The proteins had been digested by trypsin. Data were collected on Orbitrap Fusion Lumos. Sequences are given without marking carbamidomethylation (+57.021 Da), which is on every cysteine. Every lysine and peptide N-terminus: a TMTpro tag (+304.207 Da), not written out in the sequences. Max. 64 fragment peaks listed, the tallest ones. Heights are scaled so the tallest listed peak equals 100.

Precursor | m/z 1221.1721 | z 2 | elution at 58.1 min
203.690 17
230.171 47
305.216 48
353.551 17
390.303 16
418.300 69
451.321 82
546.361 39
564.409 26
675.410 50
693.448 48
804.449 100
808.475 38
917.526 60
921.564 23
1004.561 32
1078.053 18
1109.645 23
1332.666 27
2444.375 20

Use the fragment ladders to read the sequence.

The precursor appears at m/z 1221.1721 with charge 2+; its neutral mass is 2440.330 Da.

y series read C-terminus first; origin at water plus a proton (19.018):
y1 451.321: +432.303 = K(+304.21)
y2 564.409: +113.088 = L/I
y3 693.448: +129.039 = E
y4 808.475: +115.027 = D
y5 921.564: +113.089 = L/I
y7 1109.645: +188.081 = perhaps G + M, or S + T (order unknown)
From: last y ion; to: whole peptide (MH+); difference: 1331.69 = residues not identified by this step

Series: b; read from: N-terminus; start: a proton (1.007):
b1 418.300: +417.293 = L/I with the terminal +304.21
b2 546.361: +128.061 = Q
b3 675.410: +129.049 = E
b4 804.449: +129.039 = E
b5 917.526: +113.077 = L/I
b6 1004.561: +87.035 = S

Across the two ladders, b 1004.561 to the complement of y 1109.645: 328.14 = residues not identified by this step

So far the sequence reads LQEELS[328.14 Da][188.081 Da]LDELK, with masses in place of the unread parts. L is written for L/I.

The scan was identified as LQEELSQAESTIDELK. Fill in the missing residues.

328.14: QAE, 328.138 by calculation
188.081: ST, 188.080 by calculation
Total: 2440.319 Da calculated, 2440.330 Da from the precursor.

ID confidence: confident, 99%
Assignments: y1 = 451.321, y2 = 564.409, y3 = 693.448, y4 = 808.475, y5 = 921.564, y7 = 1109.645, b1 = 418.300, b2 = 546.361, b3 = 675.410, b4 = 804.449, b5 = 917.526, b6 = 1004.561, a1 = 390.303, whole tag = 305.216